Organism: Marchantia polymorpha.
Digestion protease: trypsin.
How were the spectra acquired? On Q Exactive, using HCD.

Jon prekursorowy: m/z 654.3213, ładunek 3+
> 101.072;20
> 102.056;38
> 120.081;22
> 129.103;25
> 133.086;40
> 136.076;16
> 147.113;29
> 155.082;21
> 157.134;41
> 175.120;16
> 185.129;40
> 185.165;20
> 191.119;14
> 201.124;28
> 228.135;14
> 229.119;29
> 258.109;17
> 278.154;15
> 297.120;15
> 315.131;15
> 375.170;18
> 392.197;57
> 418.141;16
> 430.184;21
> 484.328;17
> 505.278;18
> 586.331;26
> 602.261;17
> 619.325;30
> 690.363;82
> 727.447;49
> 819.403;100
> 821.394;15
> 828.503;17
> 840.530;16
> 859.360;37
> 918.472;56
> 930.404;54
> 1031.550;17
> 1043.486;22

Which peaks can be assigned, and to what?
147.113 -> y1, 278.154 -> y2, 392.197 -> y3, 505.278 -> y4, 619.325 -> y5, 690.363 -> y6, 819.403 -> y7, 918.472 -> y8, 1031.550 -> y9, 185.129 -> b2, 602.261 -> b5, 859.360 -> b7, 930.404 -> b8, 1043.486 -> b9, 129.103 -> y1-18, 375.170 -> y3-17, 157.134 -> a2, 201.124 -> internal VE-28, 228.135 -> internal NI, 229.119 -> internal VE, 258.109 -> internal EQ, 297.120 -> internal EAN-18, 315.131 -> internal EAN, 418.141 -> internal EQC(+57.02), 101.072 -> imm Q, 102.056 -> imm E

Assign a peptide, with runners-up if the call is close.
ALEQC(+57.02)QEALVEANINMK
Probability correct: 99%
Alternatives: none

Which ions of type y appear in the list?
y1, y2, y3, y4, y5, y6, y7, y8 and y9.

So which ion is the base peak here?
The peak at m/z 819.403 is assigned to y7, which represents the last 7 residues (EANINMK), charge 1+.

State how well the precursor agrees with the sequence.
theoretical_mz=654.3204; error=+1.4 ppm.